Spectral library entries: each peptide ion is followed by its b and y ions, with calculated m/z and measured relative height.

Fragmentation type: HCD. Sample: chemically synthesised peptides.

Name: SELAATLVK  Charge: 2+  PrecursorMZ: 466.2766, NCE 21
147.1128	51	y1
217.0819	999	b2
246.1812	25	y2
301.6972	4	y6^2
330.1660	220	b3
358.2393	159	y7^2
359.2653	17	y3
401.2031	60	b4
422.7606	14	y8^2
460.3130	60	y4
472.2402	13	b5
531.3501	197	y5
573.2878	4	b6
602.3872	495	y6
686.3719	6	b7
715.4713	800	y7
785.4404	7	b8
844.5139	9	y8

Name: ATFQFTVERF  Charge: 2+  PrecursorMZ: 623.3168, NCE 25
166.0863	139	y1
173.0921	119	b2
320.1605	32	b3
322.1874	89	y2
326.1767	10	y5^2
448.2191	99	b4
451.2299	161	y3
463.7402	73	y7^2
537.2744	244	y8^2
540.7773	62	b9^2
550.2984	194	y4
587.7982	24	y9^2
595.2875	82	b5
651.3461	615	y5
696.3351	21	b6
798.4145	999	y6
924.4462	16	b8
926.4730	430	y7
1073.5415	260	y8
1080.5472	34	b9
1174.5891	12	y9

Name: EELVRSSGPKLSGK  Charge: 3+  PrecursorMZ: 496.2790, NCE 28
147.1128	158	y1
202.6288	3	y4^2
204.1343	59	y2
259.0925	316	b2
291.1663	105	y3
315.2027	170	y6^2
343.7134	93	y7^2
372.1765	41	b3
387.2294	28	y8^2
404.2504	127	y4
429.7194	8	b8^2
430.7455	43	y9^2
508.7960	265	y10^2
532.3453	41	y5
558.3302	379	y11^2
598.8353	34	b11^2
614.8723	999	y12^2
627.3461	16	b5
629.3981	51	y6
642.3513	22	b12^2
670.8621	261	b13^2
679.3936	244	y13^2
686.4196	43	y7
714.3781	12	b6
773.4516	13	y8
801.4101	13	b7
858.4316	37	b8
860.4836	13	y9

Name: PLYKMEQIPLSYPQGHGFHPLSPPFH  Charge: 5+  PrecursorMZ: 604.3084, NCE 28
156.0768	717	y1
211.1441	691	b2
303.1452	44	y2
360.1871	55	y9^3
374.2074	74	b3
381.6964	29	b6^2
397.7134	413	y7^2
400.1979	107	y3
445.7257	362	b7^2
466.2429	27	y8^2
497.2507	700	y4
502.2677	183	b8^2
518.9249	559	y14^3
550.7941	68	b9^2
568.2878	66	y10^2
573.2793	95	y15^3
584.2827	458	y5
602.2900	215	y16^3
607.3361	38	b10^2
633.3429	52	b5
636.8173	66	y11^2
639.9847	167	y17^3
650.8521	42	b11^2
665.3280	277	y12^2
672.3356	775	y18^3
697.3668	59	y6
729.3573	53	y13^2
742.0385	27	b19^3
762.3855	157	b6
777.8837	999	y14^2
794.4196	418	y7
859.4153	175	y15^2
873.4457	66	b23^3
873.4502	66	b15^2
890.4440	681	b7
902.9313	435	y16^2
931.4785	135	y8
959.4734	137	y17^2
1003.5281	392	b8
1007.9998	86	y18^2
1135.5684	52	y10
1272.6272	35	y11

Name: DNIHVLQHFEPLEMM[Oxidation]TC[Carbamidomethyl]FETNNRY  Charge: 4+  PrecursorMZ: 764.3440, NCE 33
182.0812	262	y1
230.0771	329	b2
338.1823	118	y2
452.2252	242	y3
472.2170	53	y7^2
479.2487	186	b8^2
480.2201	278	b4
552.2324	82	y8^2
552.7829	128	b9^2
566.2681	363	y4
579.2885	288	b5
617.3042	871	b10^2
651.3062	238	b16^3
665.8306	445	b11^2
667.3158	999	y5
692.3726	134	b6
722.3726	579	b12^2
786.8939	937	b13^2
796.3584	819	y6
820.4312	190	b7
852.4141	70	b14^2
925.9318	123	b15^2
943.4268	806	y7
957.4901	82	b8
976.4557	110	b16^2
1103.4575	470	y8
1204.5051	114	y9
1233.6011	336	b10

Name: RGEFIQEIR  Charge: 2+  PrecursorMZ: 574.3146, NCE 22
175.1190	138	y1
288.2030	999	y2
343.1725	68	b3
430.7167	22	b7^2
545.3042	34	y4
603.3250	28	b5
731.3835	20	b6
805.4567	44	y6
860.4261	656	b7
973.5101	93	b8

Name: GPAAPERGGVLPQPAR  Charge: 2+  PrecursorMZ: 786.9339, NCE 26
175.1190	766	y1
226.1186	209	b3
297.1557	225	b4
343.2088	139	y3
525.8120	999	y10^2
568.3202	247	y5
638.8597	201	y12^2
679.3522	197	b7
681.4042	150	y6
709.8968	149	y14^2
894.5156	466	y9
1005.5476	474	b11
1230.6589	749	b13
1398.7488	439	b15

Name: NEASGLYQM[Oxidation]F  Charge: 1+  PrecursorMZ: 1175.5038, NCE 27
166.0863	41	y1
244.0928	234	b2
313.1216	999	y2
315.1299	215	b3
402.1619	62	b4
441.1802	957	y3
459.1834	166	b5
572.2675	500	b6
604.2436	771	y4
717.3276	320	y5
735.3308	310	b7
774.3491	190	y6
861.3811	300	y7
863.3893	277	b8
932.4182	157	y8
1010.4247	176	b9

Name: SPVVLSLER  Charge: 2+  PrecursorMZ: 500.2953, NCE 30
175.1190	73	y1
185.0921	293	b2
284.1605	444	b3
304.1616	26	y2
309.1845	4	y5^2
383.2289	181	b4
408.2529	4	y7^2
417.2456	57	y3
456.7793	239	y8^2
496.3130	39	b5
504.2776	436	y4
617.3617	933	y5
716.4301	999	y6
815.4985	506	y7
825.4716	14	b8
912.5513	25	y8

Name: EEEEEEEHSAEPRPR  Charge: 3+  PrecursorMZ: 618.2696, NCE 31
259.0925	321	b2
263.1664	658	y4^2
388.1351	86	b3
406.7223	207	y7^2
475.2518	357	y8^2
525.3256	123	y4
539.7731	219	y9^2
604.2944	578	y10^2
668.8157	619	y11^2
733.3369	659	y12^2
797.8582	999	y13^2
862.3795	117	y14^2

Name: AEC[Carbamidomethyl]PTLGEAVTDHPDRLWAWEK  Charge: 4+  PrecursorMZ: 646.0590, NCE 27
147.1128	45	y1
201.0870	238	b2
276.1554	15	y2
361.1176	321	b3
446.5632	17	y10^3
462.2347	21	y3
494.7718	13	y7^2
518.5880	21	y12^3
533.2719	16	y4
551.6108	30	y13^3
552.2853	15	y8^2
559.2181	9	b5
575.2899	38	y14^3
600.8116	62	y9^2
637.3112	159	y16^3
669.3411	248	y10^2
672.3021	17	b6
675.0059	58	y17^3
708.6885	38	y18^3
726.8546	33	y11^2
729.3236	32	b7
741.0394	999	y19^3
777.3784	116	y12^2
794.3829	329	y20^3
826.9126	82	y13^2
832.4352	11	y6
858.3662	12	b8
862.4312	99	y14^2
926.9525	52	y15^2
955.4632	226	y16^2
1012.0052	148	y17^2
1062.5291	76	y18^2
1200.6160	9	y9

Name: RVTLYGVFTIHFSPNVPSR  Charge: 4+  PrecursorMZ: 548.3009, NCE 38
175.1190	499	y1
180.1055	117	y3^2
256.1768	21	b2
262.1510	113	y2
335.1876	28	y6^2
357.2245	130	b3
359.2037	999	y3
458.2722	131	y4
470.3085	534	b4
520.7672	232	y9^2
540.2962	108	b14^3
572.3151	101	y5
644.3641	181	b11^2
669.3679	210	y6
690.3933	731	b6
701.3673	97	y12^2
717.8983	37	b12^2
756.3999	430	y7
779.4122	32	y14^2
789.4617	115	b7
903.4683	433	y8
1037.5779	81	b9
1040.5272	191	y9
1150.6619	150	b10
1153.6113	29	y10

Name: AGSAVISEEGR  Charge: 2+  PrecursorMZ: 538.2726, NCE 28
129.0659	38	b2
175.1190	44	y1
216.0979	97	b3
232.1404	54	y2
287.1350	244	b4
345.6745	16	y6^2
361.1830	52	y3
386.2034	322	b5
395.2087	27	y7^2
474.2433	22	y9^2
490.2256	111	y4
499.2875	68	b6
502.7540	18	y10^2
577.2576	686	y5
586.3195	13	b7
690.3417	999	y6
715.3621	14	b8
789.4101	355	y7
860.4472	82	y8
947.4792	31	y9

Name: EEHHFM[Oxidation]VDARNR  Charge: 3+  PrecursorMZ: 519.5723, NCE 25
175.1190	14	y1
258.6537	999	y4^2
259.0925	21	b2
267.1088	6	b4^2
316.1672	7	y5^2
365.7014	13	y6^2
396.1514	104	b3
439.2191	27	y7^2
512.7533	258	y8^2
516.3001	10	y4
533.2103	27	b4
581.2827	408	y9^2
649.8122	107	y10^2
680.2787	11	b5
691.7990	17	b11^2
714.3335	9	y11^2
1041.4094	137	b8